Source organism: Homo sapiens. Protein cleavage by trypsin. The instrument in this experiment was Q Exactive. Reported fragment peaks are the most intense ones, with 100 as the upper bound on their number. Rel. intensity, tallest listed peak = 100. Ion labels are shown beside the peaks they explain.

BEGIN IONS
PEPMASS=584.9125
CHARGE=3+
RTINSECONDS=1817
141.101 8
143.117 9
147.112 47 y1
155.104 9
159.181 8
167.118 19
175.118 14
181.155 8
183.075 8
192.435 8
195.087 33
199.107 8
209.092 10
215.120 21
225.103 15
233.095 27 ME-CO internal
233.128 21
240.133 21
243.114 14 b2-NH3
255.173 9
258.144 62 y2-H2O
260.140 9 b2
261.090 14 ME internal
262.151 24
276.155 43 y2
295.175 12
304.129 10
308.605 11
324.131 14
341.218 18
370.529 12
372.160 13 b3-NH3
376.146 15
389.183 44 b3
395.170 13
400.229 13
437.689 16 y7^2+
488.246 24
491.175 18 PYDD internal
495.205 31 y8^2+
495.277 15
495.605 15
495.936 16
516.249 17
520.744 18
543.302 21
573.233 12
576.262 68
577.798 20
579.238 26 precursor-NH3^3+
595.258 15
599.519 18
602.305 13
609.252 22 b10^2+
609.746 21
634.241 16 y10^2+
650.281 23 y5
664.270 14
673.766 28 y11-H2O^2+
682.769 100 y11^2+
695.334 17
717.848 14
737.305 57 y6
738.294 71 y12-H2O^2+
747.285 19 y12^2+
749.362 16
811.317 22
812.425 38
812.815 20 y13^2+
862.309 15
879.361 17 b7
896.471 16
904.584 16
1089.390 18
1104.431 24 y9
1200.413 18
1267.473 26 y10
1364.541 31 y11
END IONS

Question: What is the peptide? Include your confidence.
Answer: {"KMEPYDDHSNMEEK": 0.99}

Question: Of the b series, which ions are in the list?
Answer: b2, b3, b7 and b10.

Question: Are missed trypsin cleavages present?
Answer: 1 altogether: after K1.